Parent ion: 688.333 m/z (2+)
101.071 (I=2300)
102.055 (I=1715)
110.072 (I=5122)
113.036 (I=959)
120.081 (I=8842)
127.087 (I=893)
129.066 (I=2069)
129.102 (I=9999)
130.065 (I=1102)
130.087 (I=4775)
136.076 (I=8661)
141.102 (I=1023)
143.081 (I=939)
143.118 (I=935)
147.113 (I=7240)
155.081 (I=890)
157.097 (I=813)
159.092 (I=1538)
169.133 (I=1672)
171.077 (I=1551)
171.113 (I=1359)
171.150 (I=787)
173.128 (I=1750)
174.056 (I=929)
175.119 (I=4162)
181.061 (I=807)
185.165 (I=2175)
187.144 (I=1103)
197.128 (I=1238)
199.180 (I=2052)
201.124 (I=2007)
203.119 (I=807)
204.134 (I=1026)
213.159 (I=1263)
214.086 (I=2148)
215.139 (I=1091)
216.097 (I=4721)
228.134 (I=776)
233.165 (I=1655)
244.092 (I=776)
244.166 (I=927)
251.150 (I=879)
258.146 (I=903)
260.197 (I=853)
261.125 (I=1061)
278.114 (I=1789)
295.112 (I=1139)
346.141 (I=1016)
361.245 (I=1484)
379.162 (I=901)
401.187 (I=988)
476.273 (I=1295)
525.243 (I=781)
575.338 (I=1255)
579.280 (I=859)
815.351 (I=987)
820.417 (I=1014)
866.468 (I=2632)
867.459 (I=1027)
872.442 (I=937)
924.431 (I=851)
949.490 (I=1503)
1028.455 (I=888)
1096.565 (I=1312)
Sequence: TNFM[Oxidation]YQVDTLK, probability 99%
Elemental formula: C61H94N14O20S | Intensity explained: 46% | Bond coverage: 7 of 10 | Organism: Homo sapiens | Precursor neutral mass: 1374.651 Da
Fragment ions: 147.113 y1, 260.197 y2, 361.245 y3, 476.273 y4, 575.338 y5, 866.468 y7, 216.097 b2, 129.102 y1-18, 130.087 y1-17, 1096.565 y9-64, 346.141 b3-17, 101.071 immonium Q, 120.081 immonium F, 136.076 immonium Y

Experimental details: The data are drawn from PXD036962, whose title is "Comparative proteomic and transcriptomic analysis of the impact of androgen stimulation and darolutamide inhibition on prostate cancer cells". Organism(s): Homo sapiens. Conditions of this sample: strain: VCaP; material: prostate cancer cell line. Enzyme used for proteolysis: trypsin. Recorded with HCD fragmentation (instrument: Q Exactive Plus).